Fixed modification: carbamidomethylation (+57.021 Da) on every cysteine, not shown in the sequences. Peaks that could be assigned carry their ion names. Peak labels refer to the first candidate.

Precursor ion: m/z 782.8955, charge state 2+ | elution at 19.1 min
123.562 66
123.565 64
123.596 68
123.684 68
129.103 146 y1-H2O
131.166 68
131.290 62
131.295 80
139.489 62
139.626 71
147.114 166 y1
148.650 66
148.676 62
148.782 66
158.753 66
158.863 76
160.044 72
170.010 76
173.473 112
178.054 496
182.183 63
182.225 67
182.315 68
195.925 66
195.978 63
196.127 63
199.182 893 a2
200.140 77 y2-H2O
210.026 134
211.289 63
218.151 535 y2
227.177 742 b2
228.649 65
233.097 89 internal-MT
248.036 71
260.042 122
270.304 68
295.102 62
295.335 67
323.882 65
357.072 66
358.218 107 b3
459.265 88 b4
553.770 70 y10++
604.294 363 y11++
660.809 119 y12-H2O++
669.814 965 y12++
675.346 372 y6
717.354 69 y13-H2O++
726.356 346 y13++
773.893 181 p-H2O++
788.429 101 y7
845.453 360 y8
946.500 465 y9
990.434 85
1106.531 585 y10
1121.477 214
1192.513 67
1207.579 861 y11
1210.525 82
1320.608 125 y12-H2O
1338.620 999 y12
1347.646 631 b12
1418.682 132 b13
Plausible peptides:
1. IIMTCTGIGREDAK [0.99]
Molecular formula: C64H113N19O22S2 | Calculated monoisotopic mass: 1563.7749 Da | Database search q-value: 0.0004 | Order not shown by the fragments: G9-D12

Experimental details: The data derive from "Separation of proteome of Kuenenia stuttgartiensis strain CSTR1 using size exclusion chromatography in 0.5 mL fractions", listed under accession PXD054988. Organism(s): Candidatus Kuenenia stuttgartensis. Cell extract of the anammox bacterium Kuenenia stuttgartiensis strain CSTR1 was separated by size exclusion chromatography into 0.5 mL fractions. Each fraction and the crude extract were analysed by shotgun proteomics to map protein elution profiles. Sample conditions: run type: fraction series; strain: CSTR1; material: cell extract; extract: size exclusion fraction F18 (0.5 mL); fraction: F18. Peptides were produced with trypsin as the protease. Which instrument and fragmentation? Orbitrap Fusion and HCD.